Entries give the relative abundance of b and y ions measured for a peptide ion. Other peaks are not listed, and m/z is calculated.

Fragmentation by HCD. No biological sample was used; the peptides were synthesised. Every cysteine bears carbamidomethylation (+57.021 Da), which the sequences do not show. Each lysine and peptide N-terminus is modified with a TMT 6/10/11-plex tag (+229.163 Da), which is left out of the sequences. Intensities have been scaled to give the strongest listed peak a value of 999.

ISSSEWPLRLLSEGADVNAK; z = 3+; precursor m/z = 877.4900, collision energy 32
986.023(999) [b16 2+]  660.424(669) [y4]  949.539(669) [y15 2+]  733.393(539) [b5]
864.480(450) [b13 2+]  856.499(440) [y14 2+]  919.472(410) [b6]  343.254(400) [b1]
1144.608(350) [y19 2+]  376.276(330) [y1]  561.356(310) [y3]  903.510(310) [y7]
447.313(180) [y2]  643.359(160) [b9 2+]  775.451(150) [y5]  1119.584(140) [y9]
756.443(120) [b11 2+]  430.286(110) [b2]  892.991(110) [b14 2+]  928.509(100) [b15 2+]
1035.557(100) [b17 2+]  1101.092(100) [y18 2+]  1032.552(90) [y8]  1057.576(90) [y17 2+]
1128.097(90) [b19 2+]  604.350(60) [b4]  799.959(60) [b12 2+]  1232.668(60) [y10]
517.318(50) [b3]  1345.752(50) [y11]  751.430(40) [y12 2+]

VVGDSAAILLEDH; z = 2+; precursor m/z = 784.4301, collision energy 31
156.077(999) [y1]  829.462(290) [b7]  942.546(260) [b8]  271.104(210) [y2]
1412.783(190) [b12]  1055.630(150) [b9]  513.230(140) [y4]  400.146(110) [y3]
758.425(100) [b6]  600.355(90) [b4]  329.239(60) [b1]  626.314(60) [y5]
1168.714(60) [b10]  1297.756(60) [b11]  428.307(50) [b2]  687.387(40) [b5]

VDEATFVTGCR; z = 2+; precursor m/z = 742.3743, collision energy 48
444.266(999) [b2]  175.119(789) [y1]  745.393(639) [b5]  573.308(589) [b3]
644.345(509) [b4]  329.239(430) [b1]  892.461(280) [b6]  1040.483(250) [y9]
392.171(210) [y3]  493.219(210) [y4]  911.440(190) [y8]  592.287(130) [y5]
1155.510(130) [y10]  335.150(110) [y2]  739.356(110) [y6]  1309.630(80) [b10]
840.403(60) [y7]  991.530(60) [b7]  1092.578(20) [b8]

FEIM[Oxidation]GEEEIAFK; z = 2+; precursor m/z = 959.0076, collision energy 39
506.281(999) [b2]  376.276(609) [y1]  523.344(500) [y2]  594.381(500) [y3]
377.239(380) [b1]  619.365(360) [b3]  707.465(170) [y4]  1151.615(120) [y8]
836.508(100) [y5]  965.551(80) [y6]  766.401(50) [b4]  1210.550(50) [b8]
952.465(30) [b6]  1094.593(30) [y7]  823.422(20) [b5]  1081.507(20) [b7]
1323.634(10) [b9]

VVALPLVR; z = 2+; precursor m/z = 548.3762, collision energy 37
612.428(999) [b4]  175.119(699) [y1]  767.514(589) [y7]  499.344(460) [b3]
329.239(410) [b1]  822.565(380) [b6]  668.445(230) [y6]  428.307(200) [b2]
484.324(160) [y4]  921.633(90) [b7]  597.408(70) [y5]  709.481(70) [b5]
274.187(30) [y2]

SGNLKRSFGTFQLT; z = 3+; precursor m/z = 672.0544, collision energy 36
891.507(999) [b12 2+]  827.477(618) [b11 2+]  120.066(428) [y1]  233.150(333) [y2]
753.943(333) [b10 2+]  479.808(143) [b5 2+]  317.202(95) [b1]  557.858(95) [b6 2+]
601.375(95) [b7 2+]  703.419(48) [b9 2+]

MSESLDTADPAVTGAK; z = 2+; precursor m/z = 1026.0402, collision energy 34
872.540(999) [y7]  1179.540(679) [b9]  892.428(380) [b6]  605.382(360) [y4]
376.276(260) [y1]  504.334(260) [y3]  577.285(210) [b3]  361.211(200) [b1]
664.317(150) [b4]  1159.652(130) [y10]  704.450(110) [y5]  777.401(100) [b5]
447.313(90) [y2]  448.243(90) [b2]  993.476(90) [b7]  987.567(80) [y8]
1064.513(80) [b8]  1058.604(50) [y9]  1274.679(50) [y11]  1347.630(50) [b11]
775.488(30) [y6]  1446.698(30) [b12]  1387.763(20) [y12]  1474.795(20) [y13]
1276.593(10) [b10]  1547.746(10) [b13]  1690.870(10) [y15]

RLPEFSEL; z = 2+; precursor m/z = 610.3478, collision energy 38
363.229(999) [b4 2+]  544.801(959) [b7 2+]  480.279(569) [b6 2+]  386.271(430) [b1]
436.763(340) [b5 2+]  132.102(290) [y1]  725.451(280) [b4]  499.355(140) [b2]
872.519(120) [b5]  721.340(90) [y6]  959.551(90) [b6]  261.145(70) [y2]
348.177(70) [y3]  1088.594(70) [b7]  495.245(20) [y4]  596.408(20) [b3]
834.424(20) [y7]

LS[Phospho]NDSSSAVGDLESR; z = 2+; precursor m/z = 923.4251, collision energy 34
504.278(999) [y4]  262.151(799) [y2]  343.254(559) [b1]  175.119(509) [y1]
1107.528(400) [y11]  846.432(110) [y8]  1336.598(100) [y13]  676.326(90) [y6]
739.323(80) [b4]  775.394(80) [y7]  933.464(70) [y9]  391.194(60) [y3]
1020.496(60) [y10]  1222.555(60) [y12]  510.253(40) [b2]  619.305(30) [y5]

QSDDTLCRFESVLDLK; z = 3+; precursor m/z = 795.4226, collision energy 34
489.360(999) [y2]  948.454(609) [b14 2+]  855.477(480) [y12 2+]  675.315(460) [b4]
376.276(320) [y1]  560.288(280) [b3]  912.990(270) [y13 2+]  741.348(220) [b10 2+]
358.229(210) [b1]  717.471(200) [y4]  603.293(170) [b8 2+]  604.387(170) [y3]
903.571(140) [y6]  1014.019(130) [y15 2+]  776.362(110) [b5]  889.446(110) [b6]
1004.996(70) [b15 2+]  816.539(60) [y5]  120.081(50) [Imm-F]  784.864(50) [b11 2+]
834.398(50) [b12 2+]  890.940(50) [b13 2+]  1179.682(50) [y8]  804.953(40) [y11 2+]
1032.614(40) [y7]  1049.477(40) [b7]  676.827(30) [b9 2+]  445.261(20) [b2]
970.503(20) [y14 2+]

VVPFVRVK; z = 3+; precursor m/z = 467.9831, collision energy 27
376.276(999) [y1]  428.307(845) [b2]  475.344(648) [y2]  464.303(472) [b6 2+]
672.428(461) [b4]  487.821(362) [y6 2+]  329.239(307) [b1]  537.355(307) [y7 2+]
513.837(198) [b7 2+]  238.176(77) [y2 2+]  365.760(77) [y4 2+]  771.497(55) [b5]
974.635(55) [y6]  316.226(33) [y3 2+]  525.360(33) [b3]

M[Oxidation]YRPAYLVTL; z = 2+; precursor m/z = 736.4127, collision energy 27
620.341(999) [b8 2+]  670.865(959) [b9 2+]  233.150(400) [y2]  570.807(260) [b7 2+]
1239.676(150) [b8]  696.370(90) [b3]  1140.607(60) [b7]  332.218(40) [y3]
377.206(40) [b1]  514.265(30) [b6 2+]  776.455(30) [y7]  1095.620(30) [y9]
132.102(20) [y1]  864.460(20) [b5]